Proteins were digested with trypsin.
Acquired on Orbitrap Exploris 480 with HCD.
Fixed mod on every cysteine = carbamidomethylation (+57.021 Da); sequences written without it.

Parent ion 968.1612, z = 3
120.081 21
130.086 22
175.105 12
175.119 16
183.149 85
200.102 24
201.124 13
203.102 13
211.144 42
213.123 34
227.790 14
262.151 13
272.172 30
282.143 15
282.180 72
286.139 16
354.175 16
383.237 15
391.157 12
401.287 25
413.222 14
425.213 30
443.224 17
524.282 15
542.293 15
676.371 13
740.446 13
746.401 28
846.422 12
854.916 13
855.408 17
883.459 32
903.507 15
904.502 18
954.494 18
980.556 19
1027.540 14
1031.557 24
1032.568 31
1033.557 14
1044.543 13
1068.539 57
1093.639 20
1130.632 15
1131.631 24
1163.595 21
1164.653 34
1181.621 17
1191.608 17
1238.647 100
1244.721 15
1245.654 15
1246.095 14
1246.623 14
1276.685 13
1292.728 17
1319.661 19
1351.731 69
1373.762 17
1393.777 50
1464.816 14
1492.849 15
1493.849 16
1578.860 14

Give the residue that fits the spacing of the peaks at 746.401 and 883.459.
The observed gap, 137.058, agrees with the residue mass of histidine (H), 137.059.

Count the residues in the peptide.
Residue count: 26.

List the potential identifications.
TTPIAMSFAQFENILGINAHTEDLLR
Posterior probability: 0.99

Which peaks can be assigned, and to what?
120.081 = imm. F, 175.105 = a2, 175.119 = y1, 203.102 = b2, 282.143 = b3-H2O, 282.180 = int. PIA, 401.287 = y3, 413.222 = int. PIAM, 676.371 = y12++, 746.401 = y6, 883.459 = y7, 954.494 = y8, 1027.540 = y18++, 1068.539 = y9, 1181.621 = y10, 1238.647 = y11, 1351.731 = y12, 1464.816 = y13, 1578.860 = y14
Probably co-isolated: VADLYELVQYAGNIIPR/2 at m/z 967.52, with 272.172 = y2, 286.139 = b3, 903.507 = y8, 1031.557 = y9, 1130.632 = y10